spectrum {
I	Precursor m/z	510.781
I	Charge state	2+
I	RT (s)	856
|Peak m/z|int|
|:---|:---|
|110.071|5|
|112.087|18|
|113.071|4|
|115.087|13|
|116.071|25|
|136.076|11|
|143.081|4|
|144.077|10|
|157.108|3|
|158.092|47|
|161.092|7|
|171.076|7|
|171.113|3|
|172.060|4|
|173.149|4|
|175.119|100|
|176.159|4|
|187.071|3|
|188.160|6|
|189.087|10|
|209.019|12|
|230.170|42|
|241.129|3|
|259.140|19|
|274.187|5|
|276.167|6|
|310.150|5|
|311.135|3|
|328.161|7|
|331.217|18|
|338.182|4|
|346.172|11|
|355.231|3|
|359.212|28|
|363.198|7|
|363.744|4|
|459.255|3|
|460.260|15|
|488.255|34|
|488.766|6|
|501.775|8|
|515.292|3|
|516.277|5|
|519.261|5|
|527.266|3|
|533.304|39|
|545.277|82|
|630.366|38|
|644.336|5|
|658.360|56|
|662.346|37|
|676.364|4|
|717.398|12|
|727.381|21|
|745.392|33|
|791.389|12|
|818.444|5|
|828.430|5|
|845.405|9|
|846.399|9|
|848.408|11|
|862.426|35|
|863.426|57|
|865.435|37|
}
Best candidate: (+229.16)-EEGLSTR (confident)
Modified residues: a TMT 6/10/11-plex tag on the N-terminus | Molecular formula: C39[13C]4H74N11[15N]O16 | Calculated monoisotopic mass: 1019.5450 Da | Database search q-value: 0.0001
Peak annotations: 175.119 [y1]; 276.167 [y2]; 363.198 [y3]; 533.304 [y5]; 662.346 [y6]; 359.212 [b1]; 488.255 [b2]; 545.277 [b3]; 658.360 [b4]; 745.392 [b5]; 157.108 [y1-H2O]; 158.092 [y1-NH3]; 259.140 [y2-NH3]; 346.172 [y3-NH3]; 459.255 [y4-NH3]; 515.292 [y5-H2O]; 516.277 [y5-NH3]; 644.336 [y6-H2O]; 527.266 [b3-H2O]; 727.381 [b5-H2O]; 828.430 [b6-H2O]; 331.217 [a1]; 460.260 [a2]; 630.366 [a4]; 717.398 [a5]; 501.775 [parent-H2O²⁺]; 161.092 [int. ST-CO]; 171.076 [int. ST-H2O]; 171.113 [int. GL]; 187.071 [int. EG]; 189.087 [int. ST]; 112.087 [immonium R-NH3]; 230.170 [tag ion]

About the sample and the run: Organism(s): Homo sapiens. Sample conditions: run type: fraction series; material: cells; fraction: 1. Enzyme used for proteolysis: trypsin. Instrument and fragmentation method: Q Exactive HF, HCD.